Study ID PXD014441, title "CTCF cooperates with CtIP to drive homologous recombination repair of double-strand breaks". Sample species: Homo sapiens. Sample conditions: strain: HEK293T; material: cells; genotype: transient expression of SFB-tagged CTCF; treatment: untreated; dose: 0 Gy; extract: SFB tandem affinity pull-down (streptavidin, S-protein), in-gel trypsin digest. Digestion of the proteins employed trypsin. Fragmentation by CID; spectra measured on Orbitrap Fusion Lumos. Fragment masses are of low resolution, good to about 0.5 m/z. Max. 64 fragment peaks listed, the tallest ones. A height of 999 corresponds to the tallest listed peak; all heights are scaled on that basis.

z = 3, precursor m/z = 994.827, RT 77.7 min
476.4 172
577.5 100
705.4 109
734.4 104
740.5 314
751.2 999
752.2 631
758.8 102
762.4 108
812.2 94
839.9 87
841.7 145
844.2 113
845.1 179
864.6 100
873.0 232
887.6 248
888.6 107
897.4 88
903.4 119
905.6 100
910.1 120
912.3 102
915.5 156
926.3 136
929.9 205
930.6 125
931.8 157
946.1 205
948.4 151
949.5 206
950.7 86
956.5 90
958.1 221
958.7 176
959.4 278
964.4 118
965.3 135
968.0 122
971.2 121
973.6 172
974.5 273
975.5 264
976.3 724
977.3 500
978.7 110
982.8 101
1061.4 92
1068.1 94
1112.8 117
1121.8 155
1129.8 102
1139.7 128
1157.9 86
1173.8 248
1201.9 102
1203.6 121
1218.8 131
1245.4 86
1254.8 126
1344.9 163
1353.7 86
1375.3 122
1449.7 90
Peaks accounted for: 740.5 [y6], 887.6 [y7], 476.4 [y4 or b5], 1344.9 [b25-H2O^2+], 1121.8 [b21^2+], 1218.8 [b12], 1112.8 [b21-H2O^2+], 705.4 [b7], 888.6 [y7 isotope], 905.6 [b17^2+], 577.5 [y5], 1353.7 [b25^2+]
Candidates:
#1 TLSSSTQASLEIDSLFEGIDFYTSITR isolated at M+1 (confidence 45%)